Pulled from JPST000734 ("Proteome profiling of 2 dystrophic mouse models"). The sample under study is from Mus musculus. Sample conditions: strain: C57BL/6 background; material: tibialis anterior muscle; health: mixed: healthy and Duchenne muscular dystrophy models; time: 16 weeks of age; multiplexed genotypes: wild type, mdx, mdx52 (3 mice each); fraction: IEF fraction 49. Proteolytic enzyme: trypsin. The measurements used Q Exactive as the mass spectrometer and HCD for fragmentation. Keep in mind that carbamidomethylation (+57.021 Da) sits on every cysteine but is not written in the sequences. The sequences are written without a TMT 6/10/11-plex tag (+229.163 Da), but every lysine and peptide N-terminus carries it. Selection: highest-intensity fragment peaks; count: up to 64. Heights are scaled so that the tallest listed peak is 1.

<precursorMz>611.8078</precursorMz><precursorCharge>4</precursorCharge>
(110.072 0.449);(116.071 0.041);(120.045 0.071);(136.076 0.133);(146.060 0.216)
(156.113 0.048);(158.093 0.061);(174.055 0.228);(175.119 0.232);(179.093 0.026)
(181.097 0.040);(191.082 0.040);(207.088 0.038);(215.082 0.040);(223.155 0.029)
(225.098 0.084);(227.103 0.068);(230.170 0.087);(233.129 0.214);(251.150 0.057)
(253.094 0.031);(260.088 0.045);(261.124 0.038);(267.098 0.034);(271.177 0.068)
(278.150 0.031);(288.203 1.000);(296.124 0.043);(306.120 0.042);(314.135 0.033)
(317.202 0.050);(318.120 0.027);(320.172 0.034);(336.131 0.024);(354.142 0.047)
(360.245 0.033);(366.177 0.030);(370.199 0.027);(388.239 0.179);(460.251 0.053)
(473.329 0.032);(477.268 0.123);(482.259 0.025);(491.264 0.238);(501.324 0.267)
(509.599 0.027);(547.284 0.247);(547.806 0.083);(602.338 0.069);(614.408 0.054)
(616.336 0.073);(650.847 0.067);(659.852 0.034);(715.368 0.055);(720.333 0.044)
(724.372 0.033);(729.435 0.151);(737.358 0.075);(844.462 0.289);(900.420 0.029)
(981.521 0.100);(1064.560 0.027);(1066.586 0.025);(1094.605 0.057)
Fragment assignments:
- y1 +R, 175.119
- y2 +L, 288.203
- y4 +GD, 460.251
- y5 +S, 547.284
- y6 +W(kyn), 737.358
- y7 +Y, 900.420
- b1 +S, 317.202
- b2 +A, 388.239
- b3 +L, 501.324
- b4 +L, 614.408
- b5 +D, 729.435
- b6 +D, 844.462
- b7 +H, 981.521
- b7++, 491.264
- b8 +L, 1094.605
- b8++, 547.806
- b9++ +H, 616.336
- b10++ +S, 659.852
- b11++ +E, 724.372
- y1-NH3, 158.093
- y2-NH3, 271.177
- y6-NH3, 720.333
- b7-H2O++, 482.259
- b10-H2O++, 650.847
- b11-H2O++, 715.368
- a2, 360.245
- a3, 473.329
- HS-H2O internal, 207.088
- HL-CO internal, 223.155
- HS internal, 225.098
- EP internal, 227.103
- PY-CO internal, 233.129
- HL internal, 251.150
- DH internal, 253.094
- SGD internal, 260.088
- PY internal, 261.124
- SEP-H2O internal, 296.124
- SEP internal, 314.135
- HSE-H2O internal, 336.131
- HSE internal, 354.142
- DHL internal, 366.177
- H immonium, 110.072
- Y immonium, 136.076
- tag ion, 230.170
Proposed sequence: SALLDDHLHSEPYW(kyn)SGDLR, probability 0.90
Elemental formula: C105[13C]4H163N28[15N]O35; Error: +2.0 ppm; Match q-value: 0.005